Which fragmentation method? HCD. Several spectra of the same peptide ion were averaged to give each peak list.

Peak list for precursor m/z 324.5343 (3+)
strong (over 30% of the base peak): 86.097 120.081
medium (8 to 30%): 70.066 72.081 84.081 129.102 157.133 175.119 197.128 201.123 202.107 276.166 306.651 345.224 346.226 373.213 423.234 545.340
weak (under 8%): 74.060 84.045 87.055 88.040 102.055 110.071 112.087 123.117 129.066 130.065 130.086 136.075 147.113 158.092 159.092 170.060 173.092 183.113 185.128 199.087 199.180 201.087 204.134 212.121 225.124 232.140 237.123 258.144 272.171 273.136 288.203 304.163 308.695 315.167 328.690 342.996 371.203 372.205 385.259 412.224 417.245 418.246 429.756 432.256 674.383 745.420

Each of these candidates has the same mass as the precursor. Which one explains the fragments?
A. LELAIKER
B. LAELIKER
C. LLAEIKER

Selected: C, LLAEIKER.

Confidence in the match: 99%
Labelled peaks:
84.045	imm E-H2O
84.081	imm K-NH3
86.097	imm L/I
102.055	imm E
112.087	imm R-NH3
158.092	y1-NH3
175.119	y1
199.180	a2
304.163	y2
328.690	y5-H2O^2
373.213	y6^2
429.756	y7^2
432.256	y3
545.340	y4
674.383	y5
745.420	y6